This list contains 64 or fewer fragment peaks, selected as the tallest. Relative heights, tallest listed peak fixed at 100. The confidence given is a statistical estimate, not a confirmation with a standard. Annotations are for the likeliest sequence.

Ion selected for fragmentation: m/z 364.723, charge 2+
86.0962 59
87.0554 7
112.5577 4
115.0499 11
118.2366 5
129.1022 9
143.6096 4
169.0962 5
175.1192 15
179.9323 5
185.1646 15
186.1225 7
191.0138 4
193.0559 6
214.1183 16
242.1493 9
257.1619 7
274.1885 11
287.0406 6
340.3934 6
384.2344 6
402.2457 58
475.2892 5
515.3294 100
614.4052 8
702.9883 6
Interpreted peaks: 175.1192 = y1+ | 274.1885 = y2+ | 402.2457 = y3+ | 515.3294 = y4+ | 614.4052 = y5+ | 115.0499 = b2+ | 214.1183 = b3+ | 257.1619 = y2-NH3+ | 384.2344 = y3-H2O+ | 87.0554 = a2+ | 186.1225 = a3+ | 242.1493 = internal IQ | 86.0962 = imm(L/I)
Top hit: GGVIQVR
Reliability: very high
PTMs: none
Chemical formula: C31H57N11O9
Precursor neutral mass: 727.431 Da
Order not fixed by the main ion series: none

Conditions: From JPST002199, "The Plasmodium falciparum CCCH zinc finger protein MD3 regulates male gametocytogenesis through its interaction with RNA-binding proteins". Conditions of this sample: organism: Plasmodium falciparum. Proteins were cut into peptides with trypsin. Fragmentation method: HCD.